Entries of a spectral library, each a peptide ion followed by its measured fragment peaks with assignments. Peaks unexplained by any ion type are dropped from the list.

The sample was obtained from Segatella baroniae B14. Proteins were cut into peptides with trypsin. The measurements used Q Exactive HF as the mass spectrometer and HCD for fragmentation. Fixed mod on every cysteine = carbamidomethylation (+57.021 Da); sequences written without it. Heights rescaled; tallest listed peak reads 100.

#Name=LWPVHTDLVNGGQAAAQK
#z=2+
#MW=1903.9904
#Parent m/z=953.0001
n,mz,RA,annotation
1,147.113,7,y1
2,159.091,6,W immonium
3,169.133,12,int PV-CO
4,197.128,5,int PV
5,200.103,5,int QA
6,239.113,7,int HT
7,257.160,10,y2-H2O
8,258.144,14,y2-NH3
9,272.175,21,a2
10,275.171,11,y2
11,300.170,44,b2
12,334.187,20,int PVH
13,346.208,24,y3
14,354.139,5,int HTD
15,397.223,12,b3
16,417.245,18,y4
17,435.235,7,int PVHT
18,488.284,14,y5
19,550.261,18,int PVHTD
20,605.354,6,a5
21,633.349,9,b5
22,645.335,6,b12++
23,663.345,15,int PVHTDL
24,673.361,6,y7
25,696.354,25,y14-H2O++
26,705.359,55,y14++
27,730.382,20,y8
28,734.402,7,b6
29,754.891,5,y15++
30,794.414,30,y16-H2O++
31,794.913,37,y16-NH3++
32,803.420,100,y16++
33,827.401,5,y9-NH3
34,844.426,40,y9
35,849.427,5,b7
36,887.949,5,y17-NH3++
37,896.459,13,y17++
38,943.495,23,y10
39,962.507,6,b8
40,1056.578,18,y11
41,1061.576,7,b9
42,1171.605,26,y12
43,1255.634,5,y13-NH3
44,1272.652,44,y13
45,1392.694,5,y14-NH3
46,1409.711,29,y14
47,1508.780,6,y15
48,1559.797,4,b15
49,1605.833,18,y16
Chance of being right: 0.99

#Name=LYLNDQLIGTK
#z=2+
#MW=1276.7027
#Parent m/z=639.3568
n,mz,RA,annotation
1,101.071,2,Q immonium
2,129.102,8,y1-H2O
3,130.086,4,y1-NH3
4,136.076,87,Y immonium
5,147.113,10,y1
6,228.134,4,int LN
7,244.092,3,int DQ
8,248.160,3,y2
9,249.159,100,a2
10,277.154,44,b2
11,287.171,2,y3-H2O
12,305.181,29,y3
13,343.161,4,int LND
14,357.177,5,int DQL
15,358.135,8,int NDQ
16,390.239,2,b3
17,400.255,2,y4-H2O
18,418.265,21,y4
19,470.260,2,int DQLI
20,471.219,15,int LNDQ
21,531.350,10,y5
22,642.384,5,y6-NH3
23,659.408,10,y6
24,730.337,3,b6-NH3
25,747.367,2,b6
26,774.434,15,y7
27,870.471,2,y8-H2O
28,871.454,5,y8-NH3
29,888.477,42,y8
30,983.554,3,y9-H2O
31,984.536,5,y9-NH3
32,1001.557,56,y9
33,1164.626,8,y10
Chance of being right: 0.99

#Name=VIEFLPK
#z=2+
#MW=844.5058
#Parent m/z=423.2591
n,mz,RA,annotation
1,70.066,10,P immonium
2,72.081,100,V immonium
3,84.081,6,K-NH3 immonium
4,86.097,96,L/I immonium
5,101.108,1,K immonium
6,120.081,4,F immonium
7,129.102,11,y1-H2O
8,130.086,3,y1-NH3
9,147.112,11,y1
10,185.164,67,a2
11,213.159,12,b2
12,215.137,3,int IE-CO
13,226.154,12,y2-H2O
14,243.133,7,int IE
15,244.165,81,y2
16,249.123,4,int EF-CO
17,259.109,2,int EF-H2O
18,277.118,10,int EF
19,342.203,1,b3
20,357.250,7,y3
21,372.190,1,int IEF-H2O
22,373.727,1,y6++
23,390.202,9,int IEF
24,504.317,7,y4
25,615.350,4,y5-H2O
26,633.359,19,y5
27,746.444,9,y6
Chance of being right: 0.99

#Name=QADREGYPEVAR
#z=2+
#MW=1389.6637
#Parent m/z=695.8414
n,mz,RA,annotation
1,101.071,5,a1
2,136.076,7,Y immonium
3,175.119,30,y1
4,229.129,6,y2-NH3
5,246.156,4,y2
6,345.224,17,y3
7,523.730,5,b9++
8,530.265,5,y9-NH3++
9,538.778,47,y9++
10,571.320,19,y5
11,583.248,4,b5-NH3
12,596.289,5,y10++
13,686.834,94,parent-H2O++
14,687.331,100,parent-NH3++
15,791.406,18,y7
16,803.338,5,b7-NH3
17,820.365,10,b7
18,902.445,4,y8-H2O
19,920.451,11,y8
20,1029.436,5,b9-NH3
21,1046.451,20,b9
22,1145.524,5,b10
23,1174.553,4,y10-NH3
24,1188.559,6,a11
25,1216.561,10,b11
26,1245.586,4,y11-NH3
Chance of being right: 0.99

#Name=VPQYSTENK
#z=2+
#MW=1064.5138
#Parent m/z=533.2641
n,mz,RA,annotation
1,84.045,27,E-H2O immonium
2,84.081,16,K-NH3 immonium
3,87.056,3,N immonium
4,101.071,22,Q immonium
5,102.055,10,E immonium
6,129.102,28,y1-H2O
7,130.086,7,y1-NH3
8,136.076,26,Y immonium
9,147.113,12,y1
10,169.134,17,a2
11,197.129,10,b2
12,198.124,10,int PQ-CO
13,226.119,49,int PQ
14,244.129,6,y2-NH3
15,261.156,23,y2
16,307.176,3,b3-H2O
17,325.187,5,b3
18,372.187,3,y3-H2O
19,389.182,10,int PQY
20,390.195,5,y3
21,426.199,9,y7-H2O++
22,474.217,3,y4-NH3
23,474.723,3,y8-H2O++
24,475.217,23,y8-NH3++
25,483.730,100,y8++
26,491.244,6,y4
27,578.279,22,y5
28,706.302,5,int PQYSTE
29,723.329,3,y6-H2O
30,724.315,3,y6-NH3
31,741.341,56,y6
32,851.394,8,y7-H2O
33,852.374,17,y7-NH3
34,869.399,24,y7
35,966.454,11,y8
Chance of being right: 0.99